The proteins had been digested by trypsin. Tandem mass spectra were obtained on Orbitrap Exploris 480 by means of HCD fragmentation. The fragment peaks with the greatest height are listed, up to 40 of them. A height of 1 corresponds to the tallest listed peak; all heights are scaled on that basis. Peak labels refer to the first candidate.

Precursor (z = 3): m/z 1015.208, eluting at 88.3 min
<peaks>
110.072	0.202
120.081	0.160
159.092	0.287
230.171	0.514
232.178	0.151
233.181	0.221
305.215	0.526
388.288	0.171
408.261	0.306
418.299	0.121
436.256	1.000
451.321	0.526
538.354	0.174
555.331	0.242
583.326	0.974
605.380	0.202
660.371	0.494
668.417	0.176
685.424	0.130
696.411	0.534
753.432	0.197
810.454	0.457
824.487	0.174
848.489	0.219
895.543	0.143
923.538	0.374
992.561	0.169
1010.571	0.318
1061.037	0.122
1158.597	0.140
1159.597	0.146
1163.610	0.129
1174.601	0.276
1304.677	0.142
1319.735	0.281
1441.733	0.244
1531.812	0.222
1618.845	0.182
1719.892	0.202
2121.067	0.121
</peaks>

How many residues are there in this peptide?
It contains 21 residues.

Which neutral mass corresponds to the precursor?
3042.602 Da, calculated as (m/z − 1.00728) × 3.

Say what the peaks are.
y1 +K[TMTpro] at 451.32, y2 +S at 538.35, y3 +F at 685.42, y4 +Y at 848.49, y8 at 1319.74, y8²⁺ at 660.37, y10 +PD at 1531.81, y11 +S at 1618.85, y12 +T at 1719.89, y15 +SWQ at 2121.07, y15²⁺ at 1061.04, y18²⁺ +GGL at 1174.60, y20²⁺ +FI at 1304.68, b1 +[TMTpro]-M at 436.26, b2 +F at 583.33, b3 +I at 696.41, b4 +G at 753.43, b5 +G at 810.45, b6 +L at 923.54, b7 +S at 1010.57, b7-H2O at 992.56, a1 at 408.26, a2 at 555.33, a3 at 668.42, a6 at 895.54, immonium F at 120.08, immonium W at 159.09, intact tag at 305.22

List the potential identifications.
[TMTpro]-MFIGGLSWQTSPDSLRDYFSK[TMTpro] (secure, 99%)

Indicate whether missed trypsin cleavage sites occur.
1: after R16.